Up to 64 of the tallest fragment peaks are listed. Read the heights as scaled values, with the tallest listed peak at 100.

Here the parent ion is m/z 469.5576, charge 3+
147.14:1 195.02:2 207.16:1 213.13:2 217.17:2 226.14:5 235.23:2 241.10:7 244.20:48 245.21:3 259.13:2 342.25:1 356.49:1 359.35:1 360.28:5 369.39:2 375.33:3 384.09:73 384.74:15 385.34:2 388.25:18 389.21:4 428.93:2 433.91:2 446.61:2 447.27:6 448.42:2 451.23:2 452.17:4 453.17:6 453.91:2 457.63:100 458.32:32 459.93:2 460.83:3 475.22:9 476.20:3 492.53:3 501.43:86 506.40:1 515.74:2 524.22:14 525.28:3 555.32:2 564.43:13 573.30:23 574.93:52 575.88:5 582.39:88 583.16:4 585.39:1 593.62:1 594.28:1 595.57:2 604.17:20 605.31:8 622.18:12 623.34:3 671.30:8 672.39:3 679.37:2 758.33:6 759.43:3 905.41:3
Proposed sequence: EEFSFGHTLDPK
Probability: 99%
Mods: none | Mass error: -0.3 ppm | Share of listed intensity explained: 71% | Bond coverage: 6 of 11 | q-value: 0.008 | Observed mass: 1405.651 Da | Residues the ladder does not order: G6-H7, T8-D10, P11-K12
Fragment ions: 457.63 is y8(2+), 582.39 is b10(2+), 501.43 is y9(2+), 384.09 is y7(2+), 574.93 is y10(2+), 244.20 is y2, 573.30 is y5, 388.25 is b3-H2O, 622.18 is b5-H2O or b11-H2O(2+), 475.22 is b4-H2O, 241.10 is b2-H2O, 226.14 is y2-H2O, 389.21 is b3-H2O M+1, 476.20 is b4-H2O M+1

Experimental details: Sampled organism(s): Magallana gigas. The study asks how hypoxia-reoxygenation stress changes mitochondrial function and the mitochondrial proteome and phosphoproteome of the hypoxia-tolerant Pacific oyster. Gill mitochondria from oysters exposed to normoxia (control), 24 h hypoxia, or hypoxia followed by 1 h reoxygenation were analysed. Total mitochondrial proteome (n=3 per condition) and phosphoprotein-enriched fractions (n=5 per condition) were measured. The sample: material: gill mitochondria; extract: phosphoprotein-enriched mitochondrial proteins. Enzymatic digestion was performed using trypsin. Low-resolution MS/MS; allow 0.5 m/z on fragment masses.